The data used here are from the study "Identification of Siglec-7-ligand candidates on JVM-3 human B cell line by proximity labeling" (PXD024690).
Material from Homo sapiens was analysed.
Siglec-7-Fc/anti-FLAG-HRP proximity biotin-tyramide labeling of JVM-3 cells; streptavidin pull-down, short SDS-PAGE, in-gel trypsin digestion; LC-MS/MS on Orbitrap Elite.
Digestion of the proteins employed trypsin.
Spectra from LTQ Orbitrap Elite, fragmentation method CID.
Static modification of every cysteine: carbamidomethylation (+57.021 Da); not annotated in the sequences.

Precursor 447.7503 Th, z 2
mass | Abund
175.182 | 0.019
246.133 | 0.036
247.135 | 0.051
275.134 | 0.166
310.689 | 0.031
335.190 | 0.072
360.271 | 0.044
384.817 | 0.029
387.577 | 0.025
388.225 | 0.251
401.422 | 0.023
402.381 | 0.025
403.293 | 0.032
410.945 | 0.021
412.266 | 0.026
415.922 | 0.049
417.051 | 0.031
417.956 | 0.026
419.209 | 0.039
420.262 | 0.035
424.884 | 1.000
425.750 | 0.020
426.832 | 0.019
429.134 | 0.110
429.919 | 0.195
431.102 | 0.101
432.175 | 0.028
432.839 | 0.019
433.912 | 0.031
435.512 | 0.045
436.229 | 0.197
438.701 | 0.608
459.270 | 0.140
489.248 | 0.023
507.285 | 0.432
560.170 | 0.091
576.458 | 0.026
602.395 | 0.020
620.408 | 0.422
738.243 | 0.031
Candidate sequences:
- (+27.99)-FVIATSTK: 90%
Molecular formula: C41H67N9O13
Theoretical neutral mass: 893.4858 Da
Error: +0.2 ppm
Share of listed intensity explained: 31%
Cleavages seen: 4 of 7
Observed mass: 893.486 Da
Residues whose order the peaks leave open: F1-V2, S6-K8
Assignments: 335.190 = y3 | 436.229 = y4 | 507.285 = y5 | 310.689 = y6++ | 275.134 = b2 | 388.225 = b3 | 459.270 = b4 | 419.209 = y4-NH3 | 489.248 = y5-H2O | 247.135 = a2